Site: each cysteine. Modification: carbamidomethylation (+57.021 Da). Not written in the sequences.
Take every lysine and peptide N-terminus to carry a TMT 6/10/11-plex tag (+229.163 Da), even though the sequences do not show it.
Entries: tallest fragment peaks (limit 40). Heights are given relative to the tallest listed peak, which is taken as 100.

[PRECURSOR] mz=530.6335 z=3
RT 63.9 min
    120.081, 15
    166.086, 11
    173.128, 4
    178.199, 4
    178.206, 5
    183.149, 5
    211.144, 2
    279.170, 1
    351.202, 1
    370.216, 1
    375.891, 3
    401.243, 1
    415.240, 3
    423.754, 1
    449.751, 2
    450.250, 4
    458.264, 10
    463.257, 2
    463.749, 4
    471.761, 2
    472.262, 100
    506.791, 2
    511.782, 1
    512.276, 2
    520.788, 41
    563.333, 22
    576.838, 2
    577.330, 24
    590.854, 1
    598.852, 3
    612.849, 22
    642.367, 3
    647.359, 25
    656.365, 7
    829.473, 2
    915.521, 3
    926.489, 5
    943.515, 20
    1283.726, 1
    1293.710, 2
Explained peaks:
imm(F) 120.081
y1 166.086
internal-PI-CO 183.149
internal-PI 211.144
y2 279.170
b6(2+) 415.240
b7-H2O(2+) 463.257
b7-NH3(2+) 463.749
b7(2+) 472.262
b8-H2O(2+) 511.782
b8-NH3(2+) 512.276
b8(2+) 520.788
b9(2+) 577.330
b10(2+) 612.849
b11-H2O(2+) 647.359
b11(2+) 656.365
b6 829.473
a7 915.521
b7-NH3 926.489
b7 943.515
b11-H2O 1293.710
Top hit: GRPTSTNPIASIF, firm, 99%
Mods: only the fixed ones
Molecular formula: C68[13C]4H117N18[15N]O21
Mass error: +0.7 ppm
Cleavages seen: 7 of 12
Protein match: Isocitrate dehydrogenase [NADP], mitochondrial (Idh2, P54071)
Precursor neutral mass: 1588.879 Da
Specificity: one end was not made by the enzyme

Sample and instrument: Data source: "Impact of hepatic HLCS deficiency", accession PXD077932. Sample origin: Mus musculus. Conditions of this sample: run type: fraction series; material: liver; genotype: Hlcs floxed; time: 24 h fasted; tmt mix: eGFP-injected control and iCre-injected Hlcs liver knockout; fraction: 5. Proteolysis: trypsin. Instrument used: Orbitrap Fusion Lumos. Fragmentation used: HCD.